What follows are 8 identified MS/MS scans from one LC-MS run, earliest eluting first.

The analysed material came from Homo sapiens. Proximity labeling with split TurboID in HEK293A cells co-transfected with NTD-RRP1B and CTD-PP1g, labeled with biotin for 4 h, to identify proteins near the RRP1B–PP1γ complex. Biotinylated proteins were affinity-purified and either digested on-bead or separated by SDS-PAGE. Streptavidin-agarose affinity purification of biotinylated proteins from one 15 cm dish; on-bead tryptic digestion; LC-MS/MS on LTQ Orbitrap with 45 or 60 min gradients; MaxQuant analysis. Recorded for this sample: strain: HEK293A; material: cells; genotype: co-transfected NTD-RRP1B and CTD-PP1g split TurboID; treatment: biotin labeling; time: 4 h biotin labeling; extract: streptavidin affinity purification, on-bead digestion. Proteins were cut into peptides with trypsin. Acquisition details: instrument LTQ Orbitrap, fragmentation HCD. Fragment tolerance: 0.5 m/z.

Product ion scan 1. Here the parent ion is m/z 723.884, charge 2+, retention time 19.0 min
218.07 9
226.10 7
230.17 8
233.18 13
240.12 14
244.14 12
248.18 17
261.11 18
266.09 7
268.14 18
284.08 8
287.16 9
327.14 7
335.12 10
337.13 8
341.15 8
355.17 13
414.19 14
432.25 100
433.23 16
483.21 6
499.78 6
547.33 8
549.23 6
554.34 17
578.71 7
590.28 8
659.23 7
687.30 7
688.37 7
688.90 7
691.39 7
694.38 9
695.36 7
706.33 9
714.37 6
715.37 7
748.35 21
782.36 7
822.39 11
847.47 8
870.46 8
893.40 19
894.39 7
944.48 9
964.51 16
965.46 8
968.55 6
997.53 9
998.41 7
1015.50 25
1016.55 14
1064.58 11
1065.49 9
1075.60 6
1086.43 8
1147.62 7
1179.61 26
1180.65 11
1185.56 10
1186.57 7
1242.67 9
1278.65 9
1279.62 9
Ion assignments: 248.18 = y2, 335.12 = y3, 432.25 = y4, 547.33 = y5, 694.38 = y6, 822.39 = y7, 893.40 = y8, 964.51 = y9, 1179.61 = y11, 590.28 = y11^2, 1278.65 = y12, 268.14 = b3, 355.17 = b4, 483.21 = b5, 554.34 = b6, 1015.50 = b10, 230.17 = y2-18, 414.19 = y4-18, 1075.60 = y10-17, 337.13 = b4-18, 997.53 = b10-18, 240.12 = a3, 327.14 = a4, 433.23 = y4+i, 894.39 = y8+i, 965.46 = y9+i, 1016.55 = b10+i, 1180.65 = y11+i
Leading candidate: APVSQAAKFDPSTK
How sure: firm
Next best: none found

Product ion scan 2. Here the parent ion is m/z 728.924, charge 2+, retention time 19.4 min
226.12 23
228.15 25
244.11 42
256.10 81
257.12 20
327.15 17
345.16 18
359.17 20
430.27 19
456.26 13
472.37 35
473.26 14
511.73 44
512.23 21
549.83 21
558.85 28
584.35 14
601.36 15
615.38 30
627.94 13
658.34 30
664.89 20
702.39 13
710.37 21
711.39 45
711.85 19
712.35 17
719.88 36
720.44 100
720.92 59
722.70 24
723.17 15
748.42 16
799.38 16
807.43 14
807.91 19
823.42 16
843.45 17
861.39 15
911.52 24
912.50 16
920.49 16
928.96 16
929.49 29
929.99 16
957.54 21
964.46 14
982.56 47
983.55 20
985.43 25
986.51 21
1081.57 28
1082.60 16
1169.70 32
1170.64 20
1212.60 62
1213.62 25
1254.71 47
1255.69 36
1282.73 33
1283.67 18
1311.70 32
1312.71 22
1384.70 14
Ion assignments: 472.37 = y4, 601.36 = y5, 658.34 = y6, 664.89 = y12^2, 228.15 = b2, 799.38 = b7, 985.43 = b9, 1169.70 = b11, 1282.73 = b12, 584.35 = y5-17, 911.52 = y8-17, 982.56 = y9-17, 1212.60 = y11-17, 1311.70 = y12-17, 512.23 = b5-17, 430.27 = a4, 957.54 = a9, 359.17 = b3 or y3, 549.83 = y10^2 or b10^2, 615.38 = y11^2 or a6, 1081.57 = b10-17 or y10-17, 719.88 = parent-18^2, 473.26 = y4+i, 912.50 = y8-17+i, 983.55 = y9-17+i, 1170.64 = b11+i, 1213.62 = y11-17+i, 1283.67 = b12+i, 1312.71 = y12-17+i
Leading candidate: KVMVANRGEIAIR
How sure: firm
Next best: none found

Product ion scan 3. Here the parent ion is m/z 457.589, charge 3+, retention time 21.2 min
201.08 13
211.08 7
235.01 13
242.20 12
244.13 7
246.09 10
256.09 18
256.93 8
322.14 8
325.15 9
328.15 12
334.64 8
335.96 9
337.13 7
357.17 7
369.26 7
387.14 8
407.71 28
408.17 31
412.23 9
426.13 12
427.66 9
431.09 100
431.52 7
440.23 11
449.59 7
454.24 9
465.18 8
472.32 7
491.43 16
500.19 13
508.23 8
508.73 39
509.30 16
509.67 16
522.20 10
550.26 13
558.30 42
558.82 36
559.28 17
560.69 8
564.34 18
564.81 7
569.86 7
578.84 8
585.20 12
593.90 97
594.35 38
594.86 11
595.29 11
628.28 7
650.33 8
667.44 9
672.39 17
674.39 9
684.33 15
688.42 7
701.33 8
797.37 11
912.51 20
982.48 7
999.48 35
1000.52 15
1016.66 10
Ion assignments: 431.09 = y4, 701.33 = y6, 408.17 = y7^2, 465.18 = y8^2, 1016.66 = y9, 508.73 = y9^2, 558.30 = y10^2, 593.90 = y11^2, 650.33 = y12^2, 256.09 = b3, 335.96 = b7^2
Leading candidate: ALAVSDLNRAGQR
How sure: firm
Next best: none found

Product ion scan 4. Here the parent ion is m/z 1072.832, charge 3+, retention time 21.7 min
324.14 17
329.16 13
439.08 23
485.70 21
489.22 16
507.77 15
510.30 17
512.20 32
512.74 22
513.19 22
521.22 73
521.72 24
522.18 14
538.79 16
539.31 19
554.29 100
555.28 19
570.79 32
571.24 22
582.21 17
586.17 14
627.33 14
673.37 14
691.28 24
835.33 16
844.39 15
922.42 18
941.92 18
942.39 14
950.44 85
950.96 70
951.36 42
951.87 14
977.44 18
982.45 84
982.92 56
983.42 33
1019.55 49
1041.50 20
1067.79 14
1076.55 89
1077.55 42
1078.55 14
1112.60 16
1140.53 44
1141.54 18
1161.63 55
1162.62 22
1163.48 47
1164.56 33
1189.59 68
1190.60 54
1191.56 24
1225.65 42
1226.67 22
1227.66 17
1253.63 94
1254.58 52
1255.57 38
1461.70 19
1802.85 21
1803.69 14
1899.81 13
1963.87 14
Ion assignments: 329.16 = y3, 554.29 = y5, 691.28 = y6, 835.33 = y8, 922.42 = y9, 1019.55 = y10, 510.30 = y10^2, 1076.55 = y11, 538.79 = y11^2, 1163.48 = y12, 582.21 = y12^2, 1963.87 = y19, 982.45 = y19^2, 485.70 = b8^2, 1041.50 = b9, 521.22 = b9^2, 1140.53 = b10, 570.79 = b10^2, 1253.63 = b11, 627.33 = b11^2, 673.37 = y6-18, 942.39 = a8, 1112.60 = a10, 1225.65 = a11, 555.28 = y5+i, 1077.55 = y11+i, 1141.54 = b10+i, 1164.56 = y12+i, 1254.58 = b11+i
Leading candidate: AHREM[+15.9949]LESAVLPPEDM[+15.9949]SQSGPSGSHPQGPR
How sure: good
Next best: none found

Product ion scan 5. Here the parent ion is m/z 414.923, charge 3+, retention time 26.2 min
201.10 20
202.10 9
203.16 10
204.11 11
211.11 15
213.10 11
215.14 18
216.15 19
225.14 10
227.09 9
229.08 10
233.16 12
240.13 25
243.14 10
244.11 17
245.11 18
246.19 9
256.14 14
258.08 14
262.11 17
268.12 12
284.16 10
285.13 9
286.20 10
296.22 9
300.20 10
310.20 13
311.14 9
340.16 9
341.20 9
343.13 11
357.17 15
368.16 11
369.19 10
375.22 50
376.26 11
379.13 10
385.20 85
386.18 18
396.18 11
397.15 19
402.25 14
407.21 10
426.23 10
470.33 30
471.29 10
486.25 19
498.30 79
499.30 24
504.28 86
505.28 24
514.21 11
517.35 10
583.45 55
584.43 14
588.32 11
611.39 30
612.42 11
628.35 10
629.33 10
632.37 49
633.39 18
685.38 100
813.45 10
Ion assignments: 262.11 = y2, 375.22 = y3, 504.28 = y4, 632.37 = y5, 256.14 = b2, 385.20 = b3, 498.30 = b4, 611.39 = b5, 244.11 = y2-18, 245.11 = y2-17, 486.25 = y4-18, 368.16 = b3-17, 470.33 = a4, 376.26 = y3+i, 386.18 = b3+i, 499.30 = b4+i, 505.28 = y4+i, 612.42 = b5+i, 633.39 = y5+i
Leading candidate: RVELLKELSR
How sure: firm
Next best: none found

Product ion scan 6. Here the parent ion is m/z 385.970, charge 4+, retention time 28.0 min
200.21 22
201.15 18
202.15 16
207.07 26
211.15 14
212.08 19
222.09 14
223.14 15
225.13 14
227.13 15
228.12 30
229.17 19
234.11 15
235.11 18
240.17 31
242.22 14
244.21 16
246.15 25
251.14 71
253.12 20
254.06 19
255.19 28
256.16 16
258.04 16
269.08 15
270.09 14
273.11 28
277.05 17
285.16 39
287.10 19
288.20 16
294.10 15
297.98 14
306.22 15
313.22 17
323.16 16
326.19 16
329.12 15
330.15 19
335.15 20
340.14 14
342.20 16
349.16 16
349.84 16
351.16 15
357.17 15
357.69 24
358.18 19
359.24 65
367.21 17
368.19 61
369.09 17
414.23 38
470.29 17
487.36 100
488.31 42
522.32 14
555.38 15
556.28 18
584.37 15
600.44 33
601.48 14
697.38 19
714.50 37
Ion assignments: 246.15 = y2, 359.24 = y3, 487.36 = y4, 600.44 = y5, 251.14 = b2, 329.12 = b5^2, 228.12 = y2-18, 342.20 = y3-17, 470.29 = y4-17, 223.14 = a2, 357.69 = b6^2 or y6^2, 414.23 = b3 or b7^2, 714.50 = y6 or y12^2, 488.31 = y4+i, 601.48 = y5+i
Leading candidate: LHYNEGLNIKLAR
How sure: firm
Next best: none found

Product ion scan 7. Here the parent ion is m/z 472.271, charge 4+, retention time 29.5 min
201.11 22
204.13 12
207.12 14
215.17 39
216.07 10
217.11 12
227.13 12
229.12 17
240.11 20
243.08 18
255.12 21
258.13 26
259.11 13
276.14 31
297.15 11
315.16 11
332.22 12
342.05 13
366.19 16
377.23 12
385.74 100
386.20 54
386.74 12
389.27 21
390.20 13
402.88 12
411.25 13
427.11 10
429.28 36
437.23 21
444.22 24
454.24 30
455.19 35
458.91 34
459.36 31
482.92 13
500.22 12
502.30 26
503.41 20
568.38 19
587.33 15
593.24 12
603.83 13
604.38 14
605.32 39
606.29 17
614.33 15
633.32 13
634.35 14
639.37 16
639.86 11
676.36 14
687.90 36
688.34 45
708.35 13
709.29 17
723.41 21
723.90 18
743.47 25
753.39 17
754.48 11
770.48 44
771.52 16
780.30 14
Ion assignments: 276.14 = y2, 770.48 = y6, 385.74 = y6^2, 568.38 = y9^2, 603.83 = y10^2, 639.37 = y11^2, 688.34 = y12^2, 459.36 = y12^3, 723.41 = y13^2, 771.52 = y6+i
Leading candidate: VVEIAPAAHLDPQLRTR
How sure: firm
Next best: none found

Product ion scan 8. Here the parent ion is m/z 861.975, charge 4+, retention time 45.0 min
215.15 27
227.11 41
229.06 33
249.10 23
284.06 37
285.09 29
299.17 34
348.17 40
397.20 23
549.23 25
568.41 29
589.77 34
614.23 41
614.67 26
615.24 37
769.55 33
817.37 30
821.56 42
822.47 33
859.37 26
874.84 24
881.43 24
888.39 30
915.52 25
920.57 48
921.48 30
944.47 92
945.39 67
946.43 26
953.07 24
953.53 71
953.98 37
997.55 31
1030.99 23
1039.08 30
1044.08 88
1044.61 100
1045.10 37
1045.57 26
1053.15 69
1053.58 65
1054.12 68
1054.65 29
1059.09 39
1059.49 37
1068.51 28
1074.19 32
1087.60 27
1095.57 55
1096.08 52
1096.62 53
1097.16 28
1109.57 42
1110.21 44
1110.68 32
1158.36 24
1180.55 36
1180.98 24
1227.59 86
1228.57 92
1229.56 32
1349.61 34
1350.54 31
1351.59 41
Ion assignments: 549.23 = y5, 944.47 = y9, 1059.49 = y10, 1227.59 = y12, 997.55 = y29^3, 568.41 = b6, 821.56 = b9, 920.57 = b10, 888.39 = b18^2, 953.53 = b19^2, 1053.15 = b21^2, 1109.57 = b22^2, 1158.36 = b23^2, 921.48 = b10+i, 945.39 = y9+i
Leading candidate: ARLGGIPVGVVAVETRTVELSIPADPANLDSEAK
How sure: good
Next best: none found